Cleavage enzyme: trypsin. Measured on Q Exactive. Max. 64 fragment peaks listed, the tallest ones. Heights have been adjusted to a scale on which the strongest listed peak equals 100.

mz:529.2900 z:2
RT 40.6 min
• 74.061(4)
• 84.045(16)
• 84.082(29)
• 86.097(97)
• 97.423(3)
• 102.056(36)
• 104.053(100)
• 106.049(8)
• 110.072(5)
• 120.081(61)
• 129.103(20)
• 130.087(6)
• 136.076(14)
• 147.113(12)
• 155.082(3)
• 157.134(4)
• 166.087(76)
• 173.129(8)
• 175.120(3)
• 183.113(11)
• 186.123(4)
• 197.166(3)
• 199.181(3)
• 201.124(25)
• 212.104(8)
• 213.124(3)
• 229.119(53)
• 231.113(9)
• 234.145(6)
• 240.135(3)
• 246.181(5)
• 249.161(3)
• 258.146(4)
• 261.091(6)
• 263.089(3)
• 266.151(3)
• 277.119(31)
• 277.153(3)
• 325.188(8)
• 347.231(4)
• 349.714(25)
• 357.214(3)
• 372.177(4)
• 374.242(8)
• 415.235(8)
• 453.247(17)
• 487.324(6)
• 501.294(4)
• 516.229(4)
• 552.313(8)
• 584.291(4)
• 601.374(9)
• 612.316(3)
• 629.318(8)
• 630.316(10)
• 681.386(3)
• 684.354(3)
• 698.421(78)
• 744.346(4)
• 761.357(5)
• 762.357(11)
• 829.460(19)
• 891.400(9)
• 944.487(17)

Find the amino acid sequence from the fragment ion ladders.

The neutral mass calculated from the precursor m/z 529.2900 and charge 2+ is 1056.565 Da.

Take water plus a proton (19.018) as the start and read the y series from the C-terminus:
y1 147.113: +128.095 = K
y2 246.181: +99.068 = V
y3 374.242: +128.061 = Q
y4 487.324: +113.082 = L/I
y5 601.374: +114.050 = N
y6 698.421: +97.047 = P
y7 829.460: +131.039 = M
y8 944.487: +115.027 = D
Last y ion to MH+: 113.09 = L/I

LDMPNLQVK, calculated mass 1056.564 Da, is the peptide that was matched. Note that the steps do not separate L from I.

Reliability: 99%
Fragment annotation: y1 147.113 | y2 246.181 | y3 374.242 | y4 487.324 | y5 601.374 | y6 698.421 | y6 2+ 349.714 | y7 829.460 | y7 2+ 415.235 | y8 944.487 | b2 229.119 | y1-H2O 129.103 | y1-NH3 130.087 | y3-NH3 357.214 | y6-NH3 681.386 | a2 201.124 | internal-PN 212.104 | internal-PNL 325.188 | internal-PNLQ 453.247 | internal-PNLQV 552.313 | imm Q-NH3 84.045 | imm K-NH3 84.082 | imm L/I 86.097 | imm M 104.053